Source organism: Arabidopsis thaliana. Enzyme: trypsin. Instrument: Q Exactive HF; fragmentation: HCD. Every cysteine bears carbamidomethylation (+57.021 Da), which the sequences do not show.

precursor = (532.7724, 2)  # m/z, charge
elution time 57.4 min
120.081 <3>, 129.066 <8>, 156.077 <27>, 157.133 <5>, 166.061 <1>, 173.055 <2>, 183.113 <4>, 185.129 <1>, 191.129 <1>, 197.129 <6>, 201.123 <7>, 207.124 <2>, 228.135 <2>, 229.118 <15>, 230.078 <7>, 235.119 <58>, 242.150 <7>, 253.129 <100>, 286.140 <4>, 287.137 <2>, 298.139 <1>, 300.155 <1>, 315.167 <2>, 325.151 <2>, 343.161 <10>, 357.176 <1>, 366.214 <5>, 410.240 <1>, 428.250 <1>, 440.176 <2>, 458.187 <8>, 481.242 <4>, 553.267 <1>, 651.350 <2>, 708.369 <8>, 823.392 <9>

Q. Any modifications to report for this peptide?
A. The answer is no.

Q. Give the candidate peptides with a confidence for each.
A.
#1 GALDGGLDIPH | 99%

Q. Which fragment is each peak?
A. 129.066 -> b2; 156.077 -> y1; 157.133 -> int AL-CO; 173.055 -> int DG; 185.129 -> int AL; 201.123 -> int LD-CO; 228.135 -> int GGL; 229.118 -> int LD; 230.078 -> int DGG; 235.119 -> y2-H2O; 242.150 -> b3; 253.129 -> y2; 286.140 -> int LDG; 300.155 -> int ALD; 343.161 -> int LDGG; 357.176 -> b4; 366.214 -> y3; 481.242 -> y4; 651.350 -> y6; 708.369 -> y7; 823.392 -> y8

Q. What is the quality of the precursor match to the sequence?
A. The m/z calculates to 532.7722, so the error is +0.4 ppm.

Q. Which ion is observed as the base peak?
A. m/z 253.129 corresponds to y2, i.e. the last 2 residues (PH), charge 1+.

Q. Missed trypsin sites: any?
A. No missed cleavages.

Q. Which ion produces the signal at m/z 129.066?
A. The ion at m/z 129.066 is b2, corresponding to the first 2 residues (GA), charge 1+.